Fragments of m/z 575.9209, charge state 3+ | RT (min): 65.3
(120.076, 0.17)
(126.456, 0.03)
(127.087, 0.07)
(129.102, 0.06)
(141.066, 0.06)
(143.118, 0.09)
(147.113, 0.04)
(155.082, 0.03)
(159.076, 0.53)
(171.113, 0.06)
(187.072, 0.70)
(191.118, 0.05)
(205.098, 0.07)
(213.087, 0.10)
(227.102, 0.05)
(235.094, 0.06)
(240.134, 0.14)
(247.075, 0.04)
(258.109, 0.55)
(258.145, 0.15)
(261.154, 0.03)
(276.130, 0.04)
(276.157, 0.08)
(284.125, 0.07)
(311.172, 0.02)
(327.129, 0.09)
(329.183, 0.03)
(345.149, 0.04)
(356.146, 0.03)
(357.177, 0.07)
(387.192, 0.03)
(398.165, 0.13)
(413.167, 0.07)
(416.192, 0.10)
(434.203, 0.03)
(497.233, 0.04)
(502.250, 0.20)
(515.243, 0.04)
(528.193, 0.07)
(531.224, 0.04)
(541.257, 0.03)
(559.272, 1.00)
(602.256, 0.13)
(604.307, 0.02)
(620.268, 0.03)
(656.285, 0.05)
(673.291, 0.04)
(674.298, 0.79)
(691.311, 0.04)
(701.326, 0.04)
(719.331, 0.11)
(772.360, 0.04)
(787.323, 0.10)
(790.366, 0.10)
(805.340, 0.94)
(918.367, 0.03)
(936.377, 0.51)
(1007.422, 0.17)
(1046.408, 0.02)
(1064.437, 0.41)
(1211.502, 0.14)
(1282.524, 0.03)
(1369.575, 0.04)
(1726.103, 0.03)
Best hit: DAAVSAFGAMMDGPEEK, 0.99
Chemical formula: C72H112N18O27S2 | Theoretical neutral mass: 1724.7386 Da | Bond coverage: 14 of 16 | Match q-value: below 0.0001 | Source protein: Importin-95 (SMACR_05454, A0A8S8ZI08) | Species: Sordaria macrospora | Precursor neutral mass: 1724.741 Da | Order taken from the database: D1-A2, P14-E15
Fragment matches:
int(GP-CO) 127.087
y_1-H2O 129.102
int(AV-CO) 143.118
y_1 147.113
int(GP) 155.082
a_2 159.076
int(AV) 171.113
b_2 187.072
int(FG) 205.098
int(PE) 227.102
int(MD) 247.075
b_3 258.109
y_2-H2O 258.145
y_2 276.157
int(GPE) 284.125
a_4 329.183
int(PEE) 356.146
b_4 357.177
y_3-H2O 387.192
int(GPEE) 413.167
b_6-H2O 497.233
y_4 502.250
b_6 515.243
y_5-H2O 541.257
y_5 559.272
y_6-H2O 656.285
y_6 674.298
b_8-H2O 701.326
b_8 719.331
b_9-H2O 772.360
y_7-H2O 787.323
b_9 790.366
y_7 805.340
y_8-H2O 918.367
y_8 936.377
y_9 1007.422
y_10 1064.437
y_11 1211.502
y_12 1282.524
y_13 1369.575

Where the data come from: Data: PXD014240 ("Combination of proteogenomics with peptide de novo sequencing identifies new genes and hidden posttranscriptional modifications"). Taxonomy: Sordaria macrospora. Recorded for this sample: strain: R19027 (wild type); genotype: wild type; genome: PRJNA391581; material: mycelium; time: 7 days; medium: BMM liquid medium; method: trypsin digestion, pH 8. Enzyme: trypsin.